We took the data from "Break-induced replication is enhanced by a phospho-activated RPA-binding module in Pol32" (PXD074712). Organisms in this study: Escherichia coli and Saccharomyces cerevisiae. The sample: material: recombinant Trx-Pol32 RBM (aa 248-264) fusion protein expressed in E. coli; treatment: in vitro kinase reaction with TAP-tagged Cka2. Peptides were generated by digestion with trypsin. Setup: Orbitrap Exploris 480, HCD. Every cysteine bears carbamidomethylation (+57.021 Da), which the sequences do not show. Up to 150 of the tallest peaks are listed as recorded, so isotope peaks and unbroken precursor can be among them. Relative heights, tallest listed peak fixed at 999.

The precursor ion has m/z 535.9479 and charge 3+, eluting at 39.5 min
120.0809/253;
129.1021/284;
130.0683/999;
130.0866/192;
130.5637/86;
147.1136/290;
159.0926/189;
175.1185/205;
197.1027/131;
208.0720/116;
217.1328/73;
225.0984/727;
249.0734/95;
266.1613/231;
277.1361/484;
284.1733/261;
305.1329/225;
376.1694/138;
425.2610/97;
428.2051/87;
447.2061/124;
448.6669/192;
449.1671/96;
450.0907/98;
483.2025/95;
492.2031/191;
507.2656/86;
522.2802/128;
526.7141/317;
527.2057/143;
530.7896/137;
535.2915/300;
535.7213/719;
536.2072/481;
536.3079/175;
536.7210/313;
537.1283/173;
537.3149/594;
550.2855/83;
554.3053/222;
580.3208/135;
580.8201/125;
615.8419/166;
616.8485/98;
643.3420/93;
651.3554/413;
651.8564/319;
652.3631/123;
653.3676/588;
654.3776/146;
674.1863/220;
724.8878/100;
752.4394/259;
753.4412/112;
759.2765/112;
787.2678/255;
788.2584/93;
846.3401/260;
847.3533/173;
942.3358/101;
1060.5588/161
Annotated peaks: 175.1185 y1 | 425.2610 y3 | 554.3053 y4 | 653.3676 y5 | 752.4394 y6 | 1060.5588 y9 | 530.7896 y9^2 | 580.3208 y10^2 | 615.8419 y11^2 | 651.3554 y12^2 | 724.8878 y13^2 | 305.1329 b2 | 376.1694 b3 | 447.2061 b4 | 522.2802 y9-17^2 | 130.0683 a1 | 277.1361 a2 | 120.0809 F immonium | 580.8201 y10^2 M+1 | 651.8564 y12^2 M+1 | 652.3631 y12^2 M+2 | 753.4412 y6 M+1
Candidates, best first: {"[+26.0157]-MFAAVGNHVVELHR": "85%"}
PTMs: an acetaldehyde adduct on the N-terminus
Precursor mass error: -1.7 ppm
Intensity explained: 40%
Bonds covered: 10 of 13
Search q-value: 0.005
Protein match: Ribosomal small subunit pseudouridine synthase A (rsuA, P0AA45)
Residues: 189-202